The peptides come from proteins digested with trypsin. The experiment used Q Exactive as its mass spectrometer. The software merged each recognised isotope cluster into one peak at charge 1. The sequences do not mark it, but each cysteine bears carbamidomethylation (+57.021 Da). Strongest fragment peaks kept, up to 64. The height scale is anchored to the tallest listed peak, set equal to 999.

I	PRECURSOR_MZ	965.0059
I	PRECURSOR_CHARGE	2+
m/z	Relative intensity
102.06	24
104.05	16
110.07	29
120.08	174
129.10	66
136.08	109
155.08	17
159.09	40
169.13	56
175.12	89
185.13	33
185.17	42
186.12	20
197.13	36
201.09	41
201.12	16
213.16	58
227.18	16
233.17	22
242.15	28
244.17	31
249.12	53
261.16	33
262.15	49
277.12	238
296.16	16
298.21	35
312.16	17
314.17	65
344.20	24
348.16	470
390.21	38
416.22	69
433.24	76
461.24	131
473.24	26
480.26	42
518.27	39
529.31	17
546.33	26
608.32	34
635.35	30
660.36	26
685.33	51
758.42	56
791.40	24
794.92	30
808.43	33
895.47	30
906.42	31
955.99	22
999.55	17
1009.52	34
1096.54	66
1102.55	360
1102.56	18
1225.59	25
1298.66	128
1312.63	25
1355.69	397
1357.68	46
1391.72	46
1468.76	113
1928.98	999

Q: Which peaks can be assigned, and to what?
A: 244.17 -> y2, 660.36 -> y6, 791.40 -> y7, 906.42 -> y8, 1102.55 -> y10, 1298.66 -> y12, 1355.69 -> y13, 1468.76 -> y14, 277.12 -> b2, 348.16 -> b3, 461.24 -> b4, 129.10 -> y1-H2O, 314.17 -> y3-NH3, 249.12 -> a2, 433.24 -> a4, 955.99 -> p-H2O(2+), 155.08 -> internal GP, 169.13 -> internal PV-CO, 185.13 -> internal AL, 197.13 -> internal PV, 201.09 -> internal EA, 227.18 -> internal LL, 298.21 -> internal ALL, 312.16 -> internal PVD, 685.33 -> internal PVDMLE, 102.06 -> imm. E, 104.05 -> imm. M, 120.08 -> imm. F

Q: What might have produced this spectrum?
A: FEALLGPVPVDMLESSPK
Match confidence: confident, 99%

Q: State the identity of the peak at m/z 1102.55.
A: The signal at m/z 1102.55 is annotated y10: the last 10 residues (PVDMLESSPK), charge 1+.

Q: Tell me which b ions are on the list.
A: b2, b3 and b4.